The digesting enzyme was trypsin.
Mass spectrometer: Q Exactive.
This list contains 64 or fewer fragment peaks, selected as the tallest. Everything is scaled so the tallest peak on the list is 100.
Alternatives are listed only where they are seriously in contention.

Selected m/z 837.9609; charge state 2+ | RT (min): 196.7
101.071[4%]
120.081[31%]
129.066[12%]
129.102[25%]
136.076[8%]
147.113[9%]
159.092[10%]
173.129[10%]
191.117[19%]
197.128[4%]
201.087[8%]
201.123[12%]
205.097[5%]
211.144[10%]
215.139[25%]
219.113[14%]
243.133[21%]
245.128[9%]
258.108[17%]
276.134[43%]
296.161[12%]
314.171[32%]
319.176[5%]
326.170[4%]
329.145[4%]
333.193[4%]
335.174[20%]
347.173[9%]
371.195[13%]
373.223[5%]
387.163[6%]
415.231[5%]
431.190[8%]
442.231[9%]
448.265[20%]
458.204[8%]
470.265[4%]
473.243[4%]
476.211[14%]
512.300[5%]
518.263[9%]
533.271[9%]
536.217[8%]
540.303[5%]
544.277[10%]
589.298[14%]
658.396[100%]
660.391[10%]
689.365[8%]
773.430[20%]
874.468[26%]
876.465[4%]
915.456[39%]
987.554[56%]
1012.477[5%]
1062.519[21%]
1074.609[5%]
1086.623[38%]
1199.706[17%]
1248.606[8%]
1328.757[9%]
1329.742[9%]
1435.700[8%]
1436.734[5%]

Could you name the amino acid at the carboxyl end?
K = lysine.

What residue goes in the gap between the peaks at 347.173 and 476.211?
Gap 129.038: glutamate (E), residue mass 129.043.

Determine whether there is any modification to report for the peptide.
No, none.

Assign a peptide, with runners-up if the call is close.
1. AFGAELVLTDPLLGMK, confident, 99%

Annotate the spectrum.
147.113 is y1, 335.174 is y3, 658.396 is y6, 773.430 is y7, 874.468 is y8, 987.554 is y9, 1086.623 is y10, 1199.706 is y11, 1328.757 is y12, 219.113 is b2, 276.134 is b3, 347.173 is b4, 476.211 is b5, 589.298 is b6, 129.102 is y1-H2O, 458.204 is b5-H2O, 191.117 is a2, 319.176 is a4, 101.071 is internal GA-CO, 129.066 is internal GA, 197.128 is internal LT-H2O, 201.087 is internal AE, 205.097 is internal FG, 211.144 is internal PL, 215.139 is internal LT, 243.133 is internal EL, 258.108 is internal GAE, 296.161 is internal AEL-H2O, 314.171 is internal AEL, 326.170 is internal DPL, 371.195 is internal GAEL, 120.081 is immonium F